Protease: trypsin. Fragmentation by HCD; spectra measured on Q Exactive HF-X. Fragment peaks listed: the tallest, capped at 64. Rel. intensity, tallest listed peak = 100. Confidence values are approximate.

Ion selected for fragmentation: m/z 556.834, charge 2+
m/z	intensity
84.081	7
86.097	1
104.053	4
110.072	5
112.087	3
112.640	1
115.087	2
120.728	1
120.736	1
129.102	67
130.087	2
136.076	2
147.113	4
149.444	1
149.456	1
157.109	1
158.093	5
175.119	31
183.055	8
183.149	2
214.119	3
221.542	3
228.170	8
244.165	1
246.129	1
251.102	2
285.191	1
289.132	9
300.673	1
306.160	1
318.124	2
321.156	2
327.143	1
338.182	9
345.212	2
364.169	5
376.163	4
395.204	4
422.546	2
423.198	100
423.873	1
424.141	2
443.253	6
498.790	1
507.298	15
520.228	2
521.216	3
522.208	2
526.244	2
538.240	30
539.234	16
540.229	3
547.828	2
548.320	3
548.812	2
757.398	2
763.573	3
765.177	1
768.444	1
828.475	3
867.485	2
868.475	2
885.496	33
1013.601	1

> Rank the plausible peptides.
VKGPVRMPTK 99%

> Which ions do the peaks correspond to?
84.081,immonium K-NH3
104.053,immonium M
112.087,immonium R-NH3
129.102,y1-H2O
130.087,y1-NH3
147.113,y1
228.170,b2
285.191,b3
345.212,y3
443.253,y8++
498.790,y9-NH3++
507.298,y9++
547.828,precursor-H2O++
548.320,precursor-NH3++
768.444,b7
828.475,y7
867.485,y8-H2O
868.475,y8-NH3
885.496,y8
1013.601,y9

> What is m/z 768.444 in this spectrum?
Peak m/z 768.444 -> b7: the first 7 residues (VKGPVRM), charge 1+.

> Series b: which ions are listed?
b2, b3 and b7.